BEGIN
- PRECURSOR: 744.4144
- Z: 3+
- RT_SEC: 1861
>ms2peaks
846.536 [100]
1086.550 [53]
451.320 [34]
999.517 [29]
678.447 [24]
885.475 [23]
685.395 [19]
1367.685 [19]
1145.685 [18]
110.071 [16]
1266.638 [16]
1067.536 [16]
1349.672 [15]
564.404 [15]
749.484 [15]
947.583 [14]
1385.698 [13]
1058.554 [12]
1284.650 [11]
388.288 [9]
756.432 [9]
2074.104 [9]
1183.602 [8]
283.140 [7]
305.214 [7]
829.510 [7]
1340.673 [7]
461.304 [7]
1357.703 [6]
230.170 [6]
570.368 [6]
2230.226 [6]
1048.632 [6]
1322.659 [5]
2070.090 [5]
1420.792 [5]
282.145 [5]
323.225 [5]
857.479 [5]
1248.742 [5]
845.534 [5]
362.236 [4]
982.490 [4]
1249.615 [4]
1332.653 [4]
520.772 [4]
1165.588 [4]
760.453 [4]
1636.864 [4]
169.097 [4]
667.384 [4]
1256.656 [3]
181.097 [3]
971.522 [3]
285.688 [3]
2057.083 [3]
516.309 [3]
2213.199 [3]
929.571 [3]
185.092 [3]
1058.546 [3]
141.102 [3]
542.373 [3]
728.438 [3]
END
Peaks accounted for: 451.320 y(1) +K[TMTpro], 564.404 y(2) +L, 678.447 y(3) +N, 749.484 y(4) +A, 846.536 y(5) +P, 947.583 y(6) +T, 1048.632 y(7) +T, 1145.685 y(8) +P, 570.368 b(2) +HK[TMTpro], 285.688 b(2)++, 685.395 b(3) +D, 756.432 b(4) +A, 885.475 b(5) +E, 999.517 b(6) +N, 1086.550 b(7) +S, 1183.602 b(8) +P, 1284.650 b(9) +T, 1385.698 b(10) +T, 829.510 y(5)-NH3, 929.571 y(6)-H2O, 516.309 y(7)-NH3++, 667.384 b(3)-H2O, 982.490 b(6)-NH3, 1165.588 b(8)-H2O, 1266.638 b(9)-H2O, 1367.685 b(10)-H2O, 542.373 a(2), 728.438 a(4), 857.479 a(5), 971.522 a(6), 1058.554 a(7), 1256.656 a(9), 1357.703 a(10), 141.102 PA-CO internal, 169.097 PA internal, 185.092 SP internal, 283.140 PAN internal, 110.071 imm(H), 305.214 cleaved tag
Peptide call: HK[TMTpro]DAENSPTTPANLK[TMTpro] (0.99)
Matched intensity: 79%
Neutral mass: 2230.221 Da

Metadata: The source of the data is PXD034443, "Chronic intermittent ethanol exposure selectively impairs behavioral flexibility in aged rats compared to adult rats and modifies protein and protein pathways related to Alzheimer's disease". Taxonomy: Rattus norvegicus. Recorded for this sample: material: hippocampus; time: young adult (8 weeks old at start); tmt mix: ethanol gavage and water gavage rats; fraction: 20. Enzyme: trypsin. The spectra were recorded on Q Exactive HF.